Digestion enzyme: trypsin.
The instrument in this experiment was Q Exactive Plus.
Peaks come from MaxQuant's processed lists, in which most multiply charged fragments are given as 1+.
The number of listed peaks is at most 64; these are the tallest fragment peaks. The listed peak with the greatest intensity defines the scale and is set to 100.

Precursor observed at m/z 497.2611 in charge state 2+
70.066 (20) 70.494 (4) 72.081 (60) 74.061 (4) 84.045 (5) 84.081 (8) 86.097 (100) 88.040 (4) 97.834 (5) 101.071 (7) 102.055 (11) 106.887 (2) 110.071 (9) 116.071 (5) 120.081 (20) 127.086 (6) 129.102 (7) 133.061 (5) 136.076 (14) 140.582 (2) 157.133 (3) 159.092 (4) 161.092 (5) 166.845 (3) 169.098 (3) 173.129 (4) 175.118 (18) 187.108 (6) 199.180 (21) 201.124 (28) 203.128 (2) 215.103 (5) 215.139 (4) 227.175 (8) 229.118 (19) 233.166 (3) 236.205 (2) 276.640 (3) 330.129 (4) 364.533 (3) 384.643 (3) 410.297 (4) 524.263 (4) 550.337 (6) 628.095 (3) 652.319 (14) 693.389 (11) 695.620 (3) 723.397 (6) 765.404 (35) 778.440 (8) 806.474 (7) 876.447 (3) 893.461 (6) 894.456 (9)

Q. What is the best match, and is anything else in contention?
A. VEIQWYR - 0.95

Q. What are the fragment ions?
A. [(86.097, "L/I immonium"), (72.081, "V immonium"), (765.404, "y5"), (201.124, "a2"), (229.118, "b2"), (175.118, "y1"), (652.319, "y4"), (136.076, "Y immonium"), (102.055, "E immonium"), (894.456, "y6"), (101.071, "Q immonium"), (84.045, "E-H2O immonium"), (524.263, "y3"), (159.092, "W immonium"), (876.447, "y6-H2O")]

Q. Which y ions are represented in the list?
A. y1, y3, y4, y5 and y6.

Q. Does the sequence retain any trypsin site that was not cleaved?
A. The peptide contains none.

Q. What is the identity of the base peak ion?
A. The m/z 86.097 peak is L/I immonium, meaning the immonium ion of leucine or isoleucine.

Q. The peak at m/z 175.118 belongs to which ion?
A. m/z 175.118 = y1; the last residue (R), charge 1+.